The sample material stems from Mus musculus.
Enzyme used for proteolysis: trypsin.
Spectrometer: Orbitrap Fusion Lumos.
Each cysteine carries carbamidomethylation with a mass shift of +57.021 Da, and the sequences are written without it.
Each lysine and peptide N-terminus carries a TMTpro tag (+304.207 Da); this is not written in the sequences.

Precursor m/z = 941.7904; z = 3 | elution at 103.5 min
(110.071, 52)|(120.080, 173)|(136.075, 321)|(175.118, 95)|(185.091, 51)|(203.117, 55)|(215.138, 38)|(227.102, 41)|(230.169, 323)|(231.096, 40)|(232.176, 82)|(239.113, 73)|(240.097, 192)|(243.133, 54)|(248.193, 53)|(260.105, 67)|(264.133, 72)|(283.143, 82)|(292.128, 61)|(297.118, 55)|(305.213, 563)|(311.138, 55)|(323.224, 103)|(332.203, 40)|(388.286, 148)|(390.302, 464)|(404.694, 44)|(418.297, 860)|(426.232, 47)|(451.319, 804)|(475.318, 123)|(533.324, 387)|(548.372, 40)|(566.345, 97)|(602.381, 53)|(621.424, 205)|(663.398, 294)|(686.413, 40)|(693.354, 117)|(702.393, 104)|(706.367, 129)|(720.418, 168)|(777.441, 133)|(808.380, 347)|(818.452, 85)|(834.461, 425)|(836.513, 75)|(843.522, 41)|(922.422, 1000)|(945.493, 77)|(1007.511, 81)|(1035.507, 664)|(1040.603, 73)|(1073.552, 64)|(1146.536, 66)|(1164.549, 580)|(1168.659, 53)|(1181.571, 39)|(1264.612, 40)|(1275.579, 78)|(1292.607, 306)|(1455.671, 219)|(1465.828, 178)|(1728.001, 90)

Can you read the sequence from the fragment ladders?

The precursor appears at m/z 941.7904 with charge 3+; its neutral mass is 2822.349 Da.

y ions read from the C-terminal end; the starting point is water plus a proton (19.018):
y1 451.319: +432.301 = K(+304.21)
y2 566.345: +115.026 = D
y3 663.398: +97.053 = P
y4 720.418: +57.020 = G
y5 777.441: +57.023 = G
y6 834.461: +57.020 = G
Remainder from the last y ion to MH+: 1988.90 = a gap that this step does not resolve

Reading from the N-terminal end, the b series starts at a proton (1.007):
b1 418.297: +417.290 = L/I with the terminal +304.21
b2 533.324: +115.027 = D
b3 693.354: +160.030 = C(+57.02)
b4 808.380: +115.026 = D
b5 922.422: +114.042 = N
b6 1035.507: +113.085 = L/I
b7 1164.549: +129.042 = E
b8 1292.607: +128.058 = Q
b9 1455.671: +163.064 = Y

The complement of y 834.461 lies 534.23 from b 1455.671: a gap that this step does not resolve

What the steps support is LDCDNLEQY[gap 534.23]GGGPDK; they leave the rest open. Any L could be I.

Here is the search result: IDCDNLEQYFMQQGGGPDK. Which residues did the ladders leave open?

534.23 = FMQQ (calculated 534.226)
Peptide mass: 2822.350 Da (calculated).

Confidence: 99%
Assignments:
120.080: immonium F
136.075: immonium Y
215.138: int LE-CO
243.133: int LE
260.105: int MQ
264.133: int QY-CO
283.143: int YF-CO
292.128: int QY
305.213: intact tag
311.138: int YF
332.203: y3^2+
390.302: a1
418.297: b1
451.319: y1
533.324: b2
566.345: y2
663.398: y3
693.354: b3
720.418: y4
777.441: y5
808.380: b4
834.461: y6
922.422: b5
945.493: y7-NH3
1007.511: a6
1035.507: b6
1073.552: y8-NH3
1146.536: b7-H2O
1164.549: b7
1264.612: a8
1275.579: b8-NH3
1292.607: b8
1455.671: b9